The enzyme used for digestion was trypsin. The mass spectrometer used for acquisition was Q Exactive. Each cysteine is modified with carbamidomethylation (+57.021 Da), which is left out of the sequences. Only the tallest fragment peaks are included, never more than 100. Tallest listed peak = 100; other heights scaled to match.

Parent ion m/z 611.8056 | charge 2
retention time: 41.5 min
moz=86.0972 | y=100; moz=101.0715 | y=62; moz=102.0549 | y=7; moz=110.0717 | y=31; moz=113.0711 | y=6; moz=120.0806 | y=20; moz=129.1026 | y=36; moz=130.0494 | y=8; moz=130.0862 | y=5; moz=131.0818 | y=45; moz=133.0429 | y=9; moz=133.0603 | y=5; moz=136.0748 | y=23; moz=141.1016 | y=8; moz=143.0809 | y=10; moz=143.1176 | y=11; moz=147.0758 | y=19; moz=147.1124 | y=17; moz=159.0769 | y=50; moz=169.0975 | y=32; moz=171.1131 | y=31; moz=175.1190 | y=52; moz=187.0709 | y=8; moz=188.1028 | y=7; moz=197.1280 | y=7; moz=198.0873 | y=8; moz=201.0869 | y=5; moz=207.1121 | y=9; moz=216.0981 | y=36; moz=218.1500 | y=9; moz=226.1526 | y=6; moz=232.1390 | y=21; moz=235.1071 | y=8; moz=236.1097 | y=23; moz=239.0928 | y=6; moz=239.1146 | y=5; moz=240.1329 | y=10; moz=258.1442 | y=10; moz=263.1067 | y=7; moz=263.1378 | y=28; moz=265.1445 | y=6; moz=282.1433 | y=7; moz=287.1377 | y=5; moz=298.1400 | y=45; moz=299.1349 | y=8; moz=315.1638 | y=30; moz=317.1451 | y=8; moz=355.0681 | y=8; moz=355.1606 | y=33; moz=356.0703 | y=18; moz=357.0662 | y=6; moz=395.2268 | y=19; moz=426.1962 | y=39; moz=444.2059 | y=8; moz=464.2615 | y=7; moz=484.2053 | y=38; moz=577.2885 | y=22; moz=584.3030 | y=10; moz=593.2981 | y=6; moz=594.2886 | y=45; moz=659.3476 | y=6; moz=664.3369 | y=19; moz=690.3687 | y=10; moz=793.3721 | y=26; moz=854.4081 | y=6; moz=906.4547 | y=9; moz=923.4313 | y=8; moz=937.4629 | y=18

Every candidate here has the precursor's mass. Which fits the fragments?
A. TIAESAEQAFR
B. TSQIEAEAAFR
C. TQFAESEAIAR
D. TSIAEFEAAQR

The answer is TSQIEAEAAFR, option B. How many b and y ions does each candidate match? 1 for A, 7 for B, 1 for C and 1 for D.

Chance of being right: 99%
Fragment annotation:
imm L/I 86.0972
imm Q 101.0715
imm E 102.0549
imm F 120.0806
y1 175.1190
b3-H2O 299.1349
b3 317.1451
y4 464.2615
y5 593.2981
y6 664.3369
y7 793.3721
y8 906.4547